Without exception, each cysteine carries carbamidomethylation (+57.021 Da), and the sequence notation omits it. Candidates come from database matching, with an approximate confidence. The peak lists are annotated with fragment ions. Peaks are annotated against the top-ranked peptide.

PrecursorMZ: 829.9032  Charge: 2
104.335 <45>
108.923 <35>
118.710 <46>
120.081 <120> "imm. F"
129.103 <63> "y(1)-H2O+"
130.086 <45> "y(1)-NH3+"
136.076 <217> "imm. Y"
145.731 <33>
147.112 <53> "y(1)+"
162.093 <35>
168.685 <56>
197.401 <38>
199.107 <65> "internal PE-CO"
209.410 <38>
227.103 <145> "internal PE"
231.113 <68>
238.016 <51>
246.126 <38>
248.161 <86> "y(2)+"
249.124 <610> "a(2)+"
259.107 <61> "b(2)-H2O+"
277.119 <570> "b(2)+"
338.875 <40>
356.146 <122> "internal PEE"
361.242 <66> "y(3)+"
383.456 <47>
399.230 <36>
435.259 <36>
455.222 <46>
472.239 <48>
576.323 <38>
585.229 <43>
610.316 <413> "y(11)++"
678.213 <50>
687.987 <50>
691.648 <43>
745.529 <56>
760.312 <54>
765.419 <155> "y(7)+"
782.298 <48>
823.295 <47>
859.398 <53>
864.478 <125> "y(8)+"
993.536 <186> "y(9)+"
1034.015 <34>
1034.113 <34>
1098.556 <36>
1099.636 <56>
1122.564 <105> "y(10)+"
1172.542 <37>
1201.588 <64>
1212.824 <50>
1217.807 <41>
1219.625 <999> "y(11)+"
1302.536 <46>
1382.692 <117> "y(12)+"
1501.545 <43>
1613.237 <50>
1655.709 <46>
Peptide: (+42.01)-SFYPEEVSSMVLTK
Confidence in the match: very high, 99%
Could also be: none in contention
Mods: acetylation on the N-terminus; Formula: C75H115N15O25S; Calculated monoisotopic mass: 1657.7909 Da; Mass error: +0.6 ppm; Bond coverage: 9 of 13; Species: Homo sapiens

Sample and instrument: The sample was taken from Homo sapiens. Protein digestion was performed with trypsin. Fragmentation mode: HCD.